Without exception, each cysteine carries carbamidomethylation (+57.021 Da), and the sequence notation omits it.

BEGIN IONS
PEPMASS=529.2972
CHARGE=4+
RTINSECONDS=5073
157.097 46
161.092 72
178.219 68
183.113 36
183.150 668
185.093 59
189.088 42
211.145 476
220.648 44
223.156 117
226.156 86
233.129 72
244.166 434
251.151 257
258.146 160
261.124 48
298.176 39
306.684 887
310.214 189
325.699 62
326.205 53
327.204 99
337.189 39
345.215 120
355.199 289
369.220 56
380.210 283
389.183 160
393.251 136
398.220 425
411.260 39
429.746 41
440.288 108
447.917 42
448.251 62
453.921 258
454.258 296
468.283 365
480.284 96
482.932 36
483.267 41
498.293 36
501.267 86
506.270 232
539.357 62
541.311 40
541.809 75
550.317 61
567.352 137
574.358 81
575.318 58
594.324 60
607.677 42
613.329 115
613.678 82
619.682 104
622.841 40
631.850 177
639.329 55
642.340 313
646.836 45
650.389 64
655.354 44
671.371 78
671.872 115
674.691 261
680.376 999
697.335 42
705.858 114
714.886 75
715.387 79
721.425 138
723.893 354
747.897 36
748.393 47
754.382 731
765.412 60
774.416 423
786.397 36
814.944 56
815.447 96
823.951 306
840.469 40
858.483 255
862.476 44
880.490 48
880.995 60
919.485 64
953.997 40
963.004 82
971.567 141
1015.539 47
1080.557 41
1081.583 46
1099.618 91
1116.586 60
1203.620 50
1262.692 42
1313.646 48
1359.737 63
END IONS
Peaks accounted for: y2 +PK at 244.166; y3 +T at 345.215; y5 +TK at 574.358; y6 +F at 721.425; y7 +H at 858.483; y7++ at 429.746; y8 +I at 971.567; y9 +Q at 1099.618; y9++ at 550.317; y10 +Y at 1262.692; y10++ at 631.850; y11 +P at 1359.737; y11++ at 680.376; y11+++ at 453.921; y12++ +S at 723.893; y12+++ at 482.932; y13++ +T at 774.416; y14++ +V at 823.951; y15++ +I at 880.490; y16+++ +P at 619.682; b3 +SGI at 258.146; b4 +P at 355.199; b5 +I at 468.283; b6 +V at 567.352; b10 at 1015.539; y2-H2O at 226.156; y3-H2O at 327.204; y7-H2O at 840.469; y9-H2O++ at 541.311; y9-NH3++ at 541.809; y10-H2O++ at 622.841; y11-H2O++ at 671.371; y12-H2O++ at 714.886; y12-NH3++ at 715.387; y13-H2O++ at 765.412; y14-H2O++ at 814.944; b4-H2O at 337.189; b7-H2O at 650.389; a5 at 440.288; a6 at 539.357; internal-SP-CO at 157.097; internal-TS-CO at 161.092; internal-IP-CO at 183.150; internal-SP at 185.093; internal-TS at 189.088; internal-IP at 211.145; internal-IH-CO at 223.156; internal-PY-CO at 233.129; internal-IH at 251.151; internal-PY at 261.124; internal-PIV at 310.214; internal-PYQ at 389.183; internal-IHF at 398.220; internal-PIVT at 411.260; internal-PIVTS at 498.293; internal-PYQIH at 639.329; internal-PYQIHF at 786.397; y11+++ iso1 at 454.258; y12+++ iso1 at 483.267; y11-H2O++ iso1 at 671.872; y14-H2O++ iso1 at 815.447; y15++ iso1 at 880.995
Plausible peptides:
#1 SGIPIVTSPYQIHFTKTPK (prob. 99%)
Mods: none
Mass error: +1.2 ppm
Backbone bonds with an ion: 14 of 18
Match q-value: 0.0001
Observed mass: 2113.160 Da

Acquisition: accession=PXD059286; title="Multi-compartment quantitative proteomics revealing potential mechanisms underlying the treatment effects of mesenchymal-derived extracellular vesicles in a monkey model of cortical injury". The analysed material came from Macaca mulatta. The sample: material: depleted plasma; health: cortical injury of primary motor cortex; time: 14 days after injury (before second infusion). Enzymatic digestion was performed using trypsin. Setup: Orbitrap Fusion Lumos, HCD.